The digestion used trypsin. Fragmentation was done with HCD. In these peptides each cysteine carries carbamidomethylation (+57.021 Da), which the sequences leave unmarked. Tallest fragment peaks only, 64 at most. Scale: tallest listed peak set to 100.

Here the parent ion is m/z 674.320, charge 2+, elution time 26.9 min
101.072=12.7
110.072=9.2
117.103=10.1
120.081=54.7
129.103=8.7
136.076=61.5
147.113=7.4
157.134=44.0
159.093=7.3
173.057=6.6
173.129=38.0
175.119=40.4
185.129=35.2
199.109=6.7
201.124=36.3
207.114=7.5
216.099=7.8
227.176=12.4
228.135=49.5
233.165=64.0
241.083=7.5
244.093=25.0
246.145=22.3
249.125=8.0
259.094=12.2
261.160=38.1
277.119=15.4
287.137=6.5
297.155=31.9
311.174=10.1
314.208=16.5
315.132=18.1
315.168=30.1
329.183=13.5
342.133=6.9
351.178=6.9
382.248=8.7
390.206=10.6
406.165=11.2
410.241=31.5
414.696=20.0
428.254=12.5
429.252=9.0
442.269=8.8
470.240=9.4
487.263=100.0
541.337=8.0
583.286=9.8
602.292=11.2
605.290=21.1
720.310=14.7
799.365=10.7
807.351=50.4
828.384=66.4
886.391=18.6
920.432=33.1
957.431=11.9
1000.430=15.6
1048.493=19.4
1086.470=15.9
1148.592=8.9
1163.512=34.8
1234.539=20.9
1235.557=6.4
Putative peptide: IADGALSDSEVDR (very likely)
Modified residues: none
Chemical formula: C54H90N16O24
Theoretical neutral mass: 1346.6314 Da
Matched intensity: 25%
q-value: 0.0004
Stretches of unproven order: I1-A2, G4-A5, S9-D12
Identified fragments: a2 (157.134), y1 (175.119), b2 (185.129), internal ADG (244.093), internal ADGA (315.132), internal GALS (329.183), y5 (605.290), y6 (720.310), y7 (807.351), y8 (920.432), y10 (1048.493), y11 (1163.512)
Probably co-isolated: IFEEPEDPQSR, 2+, precursor 673.81. Ions: b2 (261.160), b3 (390.206), y4 (487.263), y5 (602.292), y7 (828.384), y8 (957.431), y9 (1086.470)